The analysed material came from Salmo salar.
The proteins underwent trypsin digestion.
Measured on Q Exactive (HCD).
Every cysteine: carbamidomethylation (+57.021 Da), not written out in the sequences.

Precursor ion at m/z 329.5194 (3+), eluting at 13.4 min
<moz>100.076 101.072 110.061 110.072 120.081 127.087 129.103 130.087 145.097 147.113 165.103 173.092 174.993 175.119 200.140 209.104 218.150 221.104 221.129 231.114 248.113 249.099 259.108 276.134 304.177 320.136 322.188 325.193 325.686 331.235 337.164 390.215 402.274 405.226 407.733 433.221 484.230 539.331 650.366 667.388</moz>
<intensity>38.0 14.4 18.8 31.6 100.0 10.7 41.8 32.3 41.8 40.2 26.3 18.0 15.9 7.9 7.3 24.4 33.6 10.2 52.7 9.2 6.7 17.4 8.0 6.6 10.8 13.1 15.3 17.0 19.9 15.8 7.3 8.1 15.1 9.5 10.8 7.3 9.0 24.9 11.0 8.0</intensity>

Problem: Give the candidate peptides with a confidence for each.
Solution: ATFQHAIAK, probability 0.99

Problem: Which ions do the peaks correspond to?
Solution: Q immonium at 101.072 | H immonium at 110.072 | F immonium at 120.081 | y1-H2O at 129.103 | y1-NH3 at 130.087 | a2 at 145.097 | y1 at 147.113 | b2 at 173.092 | y2-H2O at 200.140 | int. HA at 209.104 | y2 at 218.150 | int. FQ at 276.134 | int. HAI at 322.188 | y6-NH3^2+ at 325.686 | y3 at 331.235 | int. QHA at 337.164 | y4 at 402.274 | y7^2+ at 407.733 | int. FQHA at 484.230 | y5 at 539.331 | y6-NH3 at 650.366 | y6 at 667.388

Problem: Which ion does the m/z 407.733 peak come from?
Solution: That's y7^2+ at m/z 407.733, in other words the last 7 residues (FQHAIAK), charge 2+.